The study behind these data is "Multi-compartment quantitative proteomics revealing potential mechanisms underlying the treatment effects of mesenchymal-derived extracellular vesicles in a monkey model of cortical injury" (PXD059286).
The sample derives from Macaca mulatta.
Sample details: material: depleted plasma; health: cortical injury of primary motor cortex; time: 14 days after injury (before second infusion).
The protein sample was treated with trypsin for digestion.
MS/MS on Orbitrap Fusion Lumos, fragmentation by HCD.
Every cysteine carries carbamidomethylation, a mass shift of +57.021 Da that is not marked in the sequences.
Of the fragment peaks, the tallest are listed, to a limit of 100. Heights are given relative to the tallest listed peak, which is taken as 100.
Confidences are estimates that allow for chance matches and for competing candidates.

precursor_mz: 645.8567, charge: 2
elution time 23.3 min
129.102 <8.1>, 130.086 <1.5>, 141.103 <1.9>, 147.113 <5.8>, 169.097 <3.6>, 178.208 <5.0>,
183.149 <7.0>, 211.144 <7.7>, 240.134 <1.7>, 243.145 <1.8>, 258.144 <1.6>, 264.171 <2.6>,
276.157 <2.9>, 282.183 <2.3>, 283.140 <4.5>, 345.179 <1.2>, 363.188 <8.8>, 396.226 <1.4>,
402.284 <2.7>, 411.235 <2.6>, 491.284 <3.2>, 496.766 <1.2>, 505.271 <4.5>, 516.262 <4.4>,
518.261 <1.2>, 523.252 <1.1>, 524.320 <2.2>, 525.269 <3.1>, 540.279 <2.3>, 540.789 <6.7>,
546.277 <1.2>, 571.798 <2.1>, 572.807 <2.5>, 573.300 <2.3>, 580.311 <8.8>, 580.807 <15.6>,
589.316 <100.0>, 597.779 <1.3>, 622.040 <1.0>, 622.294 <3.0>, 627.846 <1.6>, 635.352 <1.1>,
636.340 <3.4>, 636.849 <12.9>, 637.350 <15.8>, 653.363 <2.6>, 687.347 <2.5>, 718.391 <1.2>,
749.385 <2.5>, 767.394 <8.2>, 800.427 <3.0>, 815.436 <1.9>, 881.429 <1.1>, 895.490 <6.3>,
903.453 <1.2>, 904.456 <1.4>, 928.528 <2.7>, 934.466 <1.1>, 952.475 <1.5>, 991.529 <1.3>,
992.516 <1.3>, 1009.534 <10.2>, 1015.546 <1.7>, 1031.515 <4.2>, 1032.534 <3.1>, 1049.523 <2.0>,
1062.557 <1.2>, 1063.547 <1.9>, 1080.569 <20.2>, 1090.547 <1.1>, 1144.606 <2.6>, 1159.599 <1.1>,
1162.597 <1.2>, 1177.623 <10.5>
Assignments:
- y1 +K, 147.11
- y2 +E, 276.16
- y3 +S, 363.19
- y4 +K, 491.28
- y6 +EF, 767.39
- y7 +K, 895.49
- y8 +N, 1009.53
- y8 2+, 505.27
- y9 +A, 1080.57
- y9 2+, 540.79
- y10 +P, 1177.62
- y10 2+, 589.32
- b2 +IP, 211.14
- b3 +A, 282.18
- b4 +N, 396.23
- b5 +K, 524.32
- b6 +E, 653.36
- b7 +F, 800.43
- b8 +K, 928.53
- b10 +SE, 1144.61
- b10 2+, 572.81
- y1-H2O, 129.10
- y1-NH3, 130.09
- y2-H2O, 258.14
- y3-H2O, 345.18
- y6-H2O, 749.39
- y8-H2O, 991.53
- y8-NH3, 992.52
- y9-H2O, 1062.56
- y9-NH3, 1063.55
- y10-H2O 2+, 580.31
- y10-NH3 2+, 580.81
- b3-H2O, 264.17
- b6-H2O, 635.35
- b6-NH3, 636.34
- a2, 183.15
- p-H2O 2+, 636.85
- p-NH3 2+, 637.35
- int PA-CO, 141.10
- int PA, 169.10
- int NK, 243.15
- int PAN, 283.14
- int PANK, 411.24
- int PANKE, 540.28
- int PANKEF, 687.35
Proposed peptide: IPANKEFKSEK [firm]
Modifications: none
Molecular formula: C58H95N15O18
Mass error: +0.7 ppm
Matched intensity: 85%
Bonds covered: 10 of 10
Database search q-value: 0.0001